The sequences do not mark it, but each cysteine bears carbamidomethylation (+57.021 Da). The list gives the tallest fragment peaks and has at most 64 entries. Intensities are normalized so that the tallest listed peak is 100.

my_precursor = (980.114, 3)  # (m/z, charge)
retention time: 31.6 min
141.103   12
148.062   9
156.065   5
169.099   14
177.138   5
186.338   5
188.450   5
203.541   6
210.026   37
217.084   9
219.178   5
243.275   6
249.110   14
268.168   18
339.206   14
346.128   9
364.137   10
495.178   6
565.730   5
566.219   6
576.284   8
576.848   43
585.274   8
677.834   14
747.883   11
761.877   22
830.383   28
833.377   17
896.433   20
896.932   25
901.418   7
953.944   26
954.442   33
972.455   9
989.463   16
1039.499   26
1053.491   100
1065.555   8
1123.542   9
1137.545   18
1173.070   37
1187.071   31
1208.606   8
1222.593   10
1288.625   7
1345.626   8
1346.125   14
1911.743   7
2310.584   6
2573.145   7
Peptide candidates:
1) RGGGASATGDAAPERPAPGDDAQPAVAMDTE - confident, 99%
Modified residues: none
Elemental formula: C118H188N38O48S
Backbone bonds with an ion: 15 of 30
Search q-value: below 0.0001
Protein: Proteasome subunit alpha type (LOC113499985, A0A7E5W881)
Protein's organism: Trichoplusia ni
Identified fragments: {"141.103": "int(AP-CO)", "148.062": "y1+", "169.099": "int(AP)", "217.084": "int(DT)", "249.110": "y2+", "268.168": "int(PAV)", "339.206": "int(PAVA)", "346.128": "y3-H2O+", "364.137": "y3+", "495.178": "y4+", "566.219": "y5+", "585.274": "int(PAVAMD)", "677.834": "b15++", "761.877": "b17++", "830.383": "b10+", "833.377": "y8+", "896.433": "b20++", "896.932": "b20++ iso1", "901.418": "b11+", "953.944": "b21++", "954.442": "b12-H2O+", "972.455": "b12+", "989.463": "b22++", "1053.491": "b23++", "1137.545": "b25++", "1187.071": "b26++", "1222.593": "b27++", "1345.626": "b29++", "1346.125": "b29++ iso1"}

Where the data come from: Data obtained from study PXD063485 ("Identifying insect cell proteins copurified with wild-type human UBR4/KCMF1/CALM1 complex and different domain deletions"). The origin of the sample is Trichoplusia ni. The peptides come from proteins digested with trypsin. MS instrument: Orbitrap Exploris 480 | fragmentation: HCD.